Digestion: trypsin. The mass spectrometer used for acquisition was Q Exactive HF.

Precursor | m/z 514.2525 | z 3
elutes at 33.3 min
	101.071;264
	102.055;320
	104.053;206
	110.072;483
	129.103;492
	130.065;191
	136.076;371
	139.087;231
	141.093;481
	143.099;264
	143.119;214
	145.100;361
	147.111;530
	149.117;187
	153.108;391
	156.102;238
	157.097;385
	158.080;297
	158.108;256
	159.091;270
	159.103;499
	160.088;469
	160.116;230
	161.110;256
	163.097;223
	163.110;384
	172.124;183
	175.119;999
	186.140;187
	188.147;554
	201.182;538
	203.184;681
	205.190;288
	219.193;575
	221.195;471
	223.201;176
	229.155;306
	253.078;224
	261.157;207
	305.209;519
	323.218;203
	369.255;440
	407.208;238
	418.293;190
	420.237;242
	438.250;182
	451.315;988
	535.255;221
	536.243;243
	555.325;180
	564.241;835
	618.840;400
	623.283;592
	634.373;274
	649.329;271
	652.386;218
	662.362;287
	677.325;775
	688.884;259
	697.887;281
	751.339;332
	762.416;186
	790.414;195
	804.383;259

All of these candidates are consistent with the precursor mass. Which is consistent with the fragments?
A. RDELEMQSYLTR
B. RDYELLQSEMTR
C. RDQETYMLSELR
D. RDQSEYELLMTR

Answer: B
Count of matched b and y ions: 1 for A, 7 for B, 1 for C and 3 for D.

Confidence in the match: 0.99
Peak annotations:
imm(Q): 101.07
imm(E): 102.06
imm(M): 104.05
imm(Y): 136.08
y1+: 175.12
y3+: 407.21
a4+: 536.24
b4+: 564.24
y5+: 623.28
a5+: 649.33
b5+: 677.33
y6+: 751.34
a6+: 762.42
b6+: 790.41